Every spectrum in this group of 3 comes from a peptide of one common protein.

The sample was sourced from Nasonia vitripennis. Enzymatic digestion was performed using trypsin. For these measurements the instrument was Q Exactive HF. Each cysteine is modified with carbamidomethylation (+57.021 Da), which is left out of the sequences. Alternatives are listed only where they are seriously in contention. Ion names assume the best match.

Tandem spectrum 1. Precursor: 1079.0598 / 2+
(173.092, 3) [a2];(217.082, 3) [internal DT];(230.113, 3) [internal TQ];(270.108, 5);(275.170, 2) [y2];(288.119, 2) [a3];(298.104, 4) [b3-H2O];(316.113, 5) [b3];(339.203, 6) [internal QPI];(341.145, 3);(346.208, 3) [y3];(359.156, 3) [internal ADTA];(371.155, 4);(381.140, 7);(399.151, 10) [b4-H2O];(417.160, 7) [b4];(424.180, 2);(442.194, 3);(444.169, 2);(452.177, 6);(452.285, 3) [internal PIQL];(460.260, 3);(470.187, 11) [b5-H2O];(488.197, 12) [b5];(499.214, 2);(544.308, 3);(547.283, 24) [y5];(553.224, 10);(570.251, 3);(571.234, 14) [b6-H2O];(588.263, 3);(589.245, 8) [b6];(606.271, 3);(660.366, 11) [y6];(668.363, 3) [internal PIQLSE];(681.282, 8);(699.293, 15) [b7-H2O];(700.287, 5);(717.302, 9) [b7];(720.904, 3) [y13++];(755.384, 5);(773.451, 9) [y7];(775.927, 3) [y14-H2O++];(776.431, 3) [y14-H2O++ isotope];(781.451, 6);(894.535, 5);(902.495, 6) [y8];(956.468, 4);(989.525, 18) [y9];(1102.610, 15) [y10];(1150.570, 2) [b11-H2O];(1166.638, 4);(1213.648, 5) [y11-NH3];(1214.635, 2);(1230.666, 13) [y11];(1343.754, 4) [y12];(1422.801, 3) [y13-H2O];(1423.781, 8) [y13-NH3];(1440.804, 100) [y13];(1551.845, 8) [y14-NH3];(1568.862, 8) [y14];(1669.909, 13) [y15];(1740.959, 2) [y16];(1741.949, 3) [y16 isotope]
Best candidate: EADTATQPIQLSELISNAQK - 0.99

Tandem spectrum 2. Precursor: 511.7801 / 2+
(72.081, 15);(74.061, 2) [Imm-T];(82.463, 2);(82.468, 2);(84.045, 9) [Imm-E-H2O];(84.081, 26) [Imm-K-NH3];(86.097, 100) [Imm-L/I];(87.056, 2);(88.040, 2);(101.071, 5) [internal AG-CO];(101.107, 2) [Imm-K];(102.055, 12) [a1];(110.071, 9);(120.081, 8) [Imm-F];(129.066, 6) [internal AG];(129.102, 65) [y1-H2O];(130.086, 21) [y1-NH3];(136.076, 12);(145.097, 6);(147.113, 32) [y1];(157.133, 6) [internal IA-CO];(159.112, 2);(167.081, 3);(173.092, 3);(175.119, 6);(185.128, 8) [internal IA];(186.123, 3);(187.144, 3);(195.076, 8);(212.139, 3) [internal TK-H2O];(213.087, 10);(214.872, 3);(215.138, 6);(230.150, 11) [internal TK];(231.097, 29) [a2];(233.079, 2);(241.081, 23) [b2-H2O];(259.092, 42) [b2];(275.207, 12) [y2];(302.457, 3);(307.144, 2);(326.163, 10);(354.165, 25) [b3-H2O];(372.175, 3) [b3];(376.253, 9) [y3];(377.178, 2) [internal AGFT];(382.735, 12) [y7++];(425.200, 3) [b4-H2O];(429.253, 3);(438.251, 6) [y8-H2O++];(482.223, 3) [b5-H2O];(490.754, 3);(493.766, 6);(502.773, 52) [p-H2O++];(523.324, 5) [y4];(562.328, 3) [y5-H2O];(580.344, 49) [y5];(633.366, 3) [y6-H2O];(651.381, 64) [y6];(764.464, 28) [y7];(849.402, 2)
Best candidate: EEIAGFTKK - 0.99

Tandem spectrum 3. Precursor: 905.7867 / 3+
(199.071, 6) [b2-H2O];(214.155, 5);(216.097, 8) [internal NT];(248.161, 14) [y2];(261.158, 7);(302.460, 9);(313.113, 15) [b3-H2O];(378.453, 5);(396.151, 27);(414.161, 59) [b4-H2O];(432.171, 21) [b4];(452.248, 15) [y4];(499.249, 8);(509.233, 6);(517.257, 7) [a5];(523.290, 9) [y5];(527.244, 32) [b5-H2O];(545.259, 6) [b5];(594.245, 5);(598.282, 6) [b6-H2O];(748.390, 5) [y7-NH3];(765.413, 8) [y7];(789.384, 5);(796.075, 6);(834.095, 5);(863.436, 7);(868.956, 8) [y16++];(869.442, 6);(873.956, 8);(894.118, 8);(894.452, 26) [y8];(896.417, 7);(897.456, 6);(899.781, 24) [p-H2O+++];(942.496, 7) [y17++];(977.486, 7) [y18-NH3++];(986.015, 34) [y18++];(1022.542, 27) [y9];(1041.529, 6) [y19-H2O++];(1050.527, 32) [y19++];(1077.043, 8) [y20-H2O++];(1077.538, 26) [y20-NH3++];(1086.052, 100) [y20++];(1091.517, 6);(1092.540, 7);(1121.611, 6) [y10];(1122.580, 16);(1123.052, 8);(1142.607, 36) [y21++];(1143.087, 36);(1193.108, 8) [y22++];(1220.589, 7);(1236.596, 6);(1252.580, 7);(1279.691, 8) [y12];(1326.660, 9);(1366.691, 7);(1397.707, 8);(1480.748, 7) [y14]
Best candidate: ESNTIAESFKQNSGTVKEEIAGFTK - 0.99

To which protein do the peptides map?
Apolipophorin-III (A0A7M7G3C1).

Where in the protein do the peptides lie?
EADTATQPIQLSELISNAQK (20-39), ESNTIAESFKQNSGTVKEEIAGFTK (139-163), EEIAGFTKK (156-164).

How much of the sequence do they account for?
Sequence coverage: 46/191 residues, 24%.